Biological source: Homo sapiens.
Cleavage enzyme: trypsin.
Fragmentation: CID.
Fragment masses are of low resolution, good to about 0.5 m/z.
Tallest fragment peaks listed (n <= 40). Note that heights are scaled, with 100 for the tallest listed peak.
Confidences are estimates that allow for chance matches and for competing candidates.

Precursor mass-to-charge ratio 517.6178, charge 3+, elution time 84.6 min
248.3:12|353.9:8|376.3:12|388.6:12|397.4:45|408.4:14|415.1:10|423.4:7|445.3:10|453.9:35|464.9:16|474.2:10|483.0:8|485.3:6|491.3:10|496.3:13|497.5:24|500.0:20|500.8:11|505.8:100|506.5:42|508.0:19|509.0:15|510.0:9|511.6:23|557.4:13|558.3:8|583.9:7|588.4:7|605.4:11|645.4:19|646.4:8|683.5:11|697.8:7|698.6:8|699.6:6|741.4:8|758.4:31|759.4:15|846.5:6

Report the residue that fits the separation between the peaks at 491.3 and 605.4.
They sit 114.1 apart, and that matches asparagine (N) (residue mass 114.0).

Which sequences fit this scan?
#1 NAAQFLLSTNDK(tmt) (0.99)

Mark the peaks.
y1 = 376.3 | y2 = 491.3 | y3 = 605.4 | y4^2 = 353.9 | y5^2 = 397.4 | y6^2 = 453.9 | y8^2 = 583.9 | y10^2 = 683.5 | b6 = 645.4 | b7 = 758.4 | b8^2 = 423.4 | b7-NH3 = 741.4 | b9-H2O^2 = 464.9 | b9^2 or y2-NH3 = 474.2 | prec-H2O^3 = 511.6 | b6+i = 646.4 | b7+i = 759.4

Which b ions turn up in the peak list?
b6, b7 and b8.

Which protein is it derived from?
Serine/threonine-protein phosphatase 2A 55 kDa regulatory subunit B alpha isoform (PPP2R2A, P63151), residues 106 to 117.

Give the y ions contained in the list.
y1, y2, y3, y4, y5, y6, y8 and y10.

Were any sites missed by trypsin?
No.